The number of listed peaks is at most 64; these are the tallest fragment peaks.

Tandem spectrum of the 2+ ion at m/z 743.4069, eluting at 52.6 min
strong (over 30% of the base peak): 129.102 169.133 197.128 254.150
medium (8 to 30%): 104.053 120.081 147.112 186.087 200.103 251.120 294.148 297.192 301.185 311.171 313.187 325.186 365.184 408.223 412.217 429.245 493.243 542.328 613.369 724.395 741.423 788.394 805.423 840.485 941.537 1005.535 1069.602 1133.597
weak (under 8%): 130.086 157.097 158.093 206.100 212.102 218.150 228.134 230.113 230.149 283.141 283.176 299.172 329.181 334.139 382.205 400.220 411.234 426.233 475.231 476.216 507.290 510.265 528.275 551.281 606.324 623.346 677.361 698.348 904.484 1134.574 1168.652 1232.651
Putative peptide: GVPVGATVQAIQAM[+15.9949]K [99%]
PTMs: oxidation on M14 | Explained intensity: 57% | Bonds covered: 12 of 14 | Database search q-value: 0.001 | Source protein: Allophycocyanin (apcB, A0A078K4M9) | Protein positions: 120-134 | Peptide ends: one end was not made by the enzyme
Matched peaks:
ion	m/z
imm. M	104.053
a2	129.102
y1-NH3	130.086
y1	147.112
b2	157.097
GAT-H2O internal	212.102
VGA internal	228.134
GAT internal	230.113
y2-CH4SO	230.149
b3	254.150
y2	294.148
VQA internal	299.172
y3-CH4SO	301.185
TVQ-H2O internal	311.171
QAI internal	313.187
PVGA internal	325.186
TVQ internal	329.181
y3	365.184
ATVQ internal	400.220
PVGAT internal	426.233
y4-CH4SO	429.245
y4-H2O	475.231
y4-NH3	476.216
y4	493.243
y5-CH4SO	542.328
y5	606.324
y6-CH4SO	613.369
y6	677.361
y7-CH4SO	741.423
y7-NH3	788.394
y7	805.423
y8-CH4SO	840.485
y8	904.484
y9-CH4SO	941.537
y9	1005.535
y11-CH4SO	1069.602
y11	1133.597
y12	1232.651

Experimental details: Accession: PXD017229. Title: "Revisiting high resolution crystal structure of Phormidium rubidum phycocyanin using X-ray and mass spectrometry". The sample was sourced from Phormidium rubidum A09DM. Conditions of this sample: strain: A09DM; material: purified phycocyanin; extract: Trypsin/Lys-C digest. Protein digestion was performed with trypsin. The measurements were made on Q Exactive.